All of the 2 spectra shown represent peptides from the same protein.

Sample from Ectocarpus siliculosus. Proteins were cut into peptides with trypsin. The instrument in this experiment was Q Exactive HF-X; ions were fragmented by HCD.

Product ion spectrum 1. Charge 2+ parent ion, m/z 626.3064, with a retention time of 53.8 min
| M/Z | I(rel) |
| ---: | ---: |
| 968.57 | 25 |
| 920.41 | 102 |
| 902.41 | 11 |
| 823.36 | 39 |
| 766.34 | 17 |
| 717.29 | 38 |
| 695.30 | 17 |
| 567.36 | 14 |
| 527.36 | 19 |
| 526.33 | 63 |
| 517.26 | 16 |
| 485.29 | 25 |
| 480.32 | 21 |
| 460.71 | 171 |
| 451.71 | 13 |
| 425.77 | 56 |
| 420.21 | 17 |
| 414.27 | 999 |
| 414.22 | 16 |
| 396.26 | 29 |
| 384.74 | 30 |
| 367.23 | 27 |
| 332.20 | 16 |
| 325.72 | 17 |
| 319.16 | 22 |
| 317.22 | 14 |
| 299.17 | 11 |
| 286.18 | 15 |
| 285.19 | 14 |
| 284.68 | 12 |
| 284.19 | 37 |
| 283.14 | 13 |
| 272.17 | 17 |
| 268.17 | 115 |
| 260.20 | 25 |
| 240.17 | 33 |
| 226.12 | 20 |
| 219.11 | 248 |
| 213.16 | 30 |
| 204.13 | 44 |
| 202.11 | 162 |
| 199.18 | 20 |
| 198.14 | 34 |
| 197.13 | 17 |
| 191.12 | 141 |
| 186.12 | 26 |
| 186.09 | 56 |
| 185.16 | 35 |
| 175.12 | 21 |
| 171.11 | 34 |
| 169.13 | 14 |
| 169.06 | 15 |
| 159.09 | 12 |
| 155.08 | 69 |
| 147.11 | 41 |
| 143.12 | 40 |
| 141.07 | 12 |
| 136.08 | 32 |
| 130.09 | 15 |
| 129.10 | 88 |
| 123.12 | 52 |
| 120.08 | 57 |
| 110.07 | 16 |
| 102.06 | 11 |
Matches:
* AFLPGAGSMTN[Deamidated]GK (0.99)
Identified fragments: 120.08 [immonium F] | 129.10 [y1-H2O] | 130.09 [y1-NH3] | 147.11 [y1] | 186.09 [internal GAG] | 186.12 [y2-H2O] | 191.12 [a2] | 204.13 [y2] | 219.11 [b2] | 226.12 [internal PGA] | 268.17 [internal LPG] | 283.14 [internal PGAG] | 319.16 [y3] | 332.20 [b3] | 420.21 [y4] | 451.71 [y10-H2O++] | 460.71 [y10++] | 517.26 [y11++] | 695.30 [y7] | 766.34 [y8] | 823.36 [y9] | 902.41 [y10-H2O] | 920.41 [y10]

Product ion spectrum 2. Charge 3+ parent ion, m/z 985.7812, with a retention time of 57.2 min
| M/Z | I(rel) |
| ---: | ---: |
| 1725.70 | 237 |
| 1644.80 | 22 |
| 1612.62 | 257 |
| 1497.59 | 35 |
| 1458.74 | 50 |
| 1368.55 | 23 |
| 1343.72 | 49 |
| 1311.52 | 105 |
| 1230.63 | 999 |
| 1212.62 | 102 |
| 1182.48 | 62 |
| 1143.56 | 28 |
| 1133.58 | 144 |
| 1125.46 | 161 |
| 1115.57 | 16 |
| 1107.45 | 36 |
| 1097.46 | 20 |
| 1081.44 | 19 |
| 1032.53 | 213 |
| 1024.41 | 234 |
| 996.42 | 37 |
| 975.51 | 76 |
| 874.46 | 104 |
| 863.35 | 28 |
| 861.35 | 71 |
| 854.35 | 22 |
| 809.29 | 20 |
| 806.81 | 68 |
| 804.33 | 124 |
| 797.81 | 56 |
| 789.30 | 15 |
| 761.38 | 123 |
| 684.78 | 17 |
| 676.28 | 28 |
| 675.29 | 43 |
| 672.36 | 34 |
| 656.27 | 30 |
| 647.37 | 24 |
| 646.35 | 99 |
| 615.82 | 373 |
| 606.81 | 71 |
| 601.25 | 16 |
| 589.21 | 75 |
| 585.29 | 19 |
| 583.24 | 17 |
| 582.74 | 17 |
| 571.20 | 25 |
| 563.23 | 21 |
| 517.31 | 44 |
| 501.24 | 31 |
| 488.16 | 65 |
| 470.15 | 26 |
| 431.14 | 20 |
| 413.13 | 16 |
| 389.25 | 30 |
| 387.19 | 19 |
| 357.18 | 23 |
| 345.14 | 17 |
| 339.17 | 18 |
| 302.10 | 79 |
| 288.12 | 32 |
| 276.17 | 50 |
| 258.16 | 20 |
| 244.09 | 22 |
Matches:
* TRENC[Propionamide]EGYTGEGEDLPTGTLDEQITR (0.90)
Identified fragments: 244.09 [internal EN] | 258.16 [b2] | 276.17 [y2] | 288.12 [internal TGE] | 302.10 [internal GED] | 345.14 [internal TGEG] | 357.18 [internal PTGT] | 389.25 [y3] | 431.14 [internal EGED] | 501.24 [b4] | 517.31 [y4] | 563.23 [b9++] | 582.74 [b10-H2O++] | 583.24 [b10-NH3++] | 585.29 [internal PTGTLD] | 606.81 [y11-H2O++] | 615.82 [y11++] | 646.35 [y5] | 656.27 [b11++] | 672.36 [y12++] | 675.29 [b5] | 684.78 [b12++] | 761.38 [y6] | 797.81 [b14-H2O++] | 804.33 [b6] | 806.81 [b14++] | 854.35 [b15-H2O++] | 861.35 [b7] | 863.35 [b15++] | 874.46 [y7] | 975.51 [y8] | 996.42 [a8] | 1024.41 [b8] | 1032.53 [y9] | 1097.46 [a9] | 1107.45 [b9-H2O] | 1115.57 [y10-H2O] | 1125.46 [b9] | 1133.58 [y10] | 1182.48 [b10] | 1212.62 [y11-H2O] | 1230.63 [y11] | 1311.52 [b11] | 1343.72 [y12] | 1368.55 [b12] | 1458.74 [y13] | 1497.59 [b13] | 1612.62 [b14] | 1644.80 [y15] | 1725.70 [b15]

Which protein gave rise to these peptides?
Uncharacterized protein (Esi_0103_0021, D8LCE7).

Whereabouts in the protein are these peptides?
AFLPGAGSMTNGK (94-106), TRENCEGYTGEGEDLPTGTLDEQITR (133-158).

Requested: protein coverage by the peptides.
The peptides include 39 of the 430 residues of the protein (9%).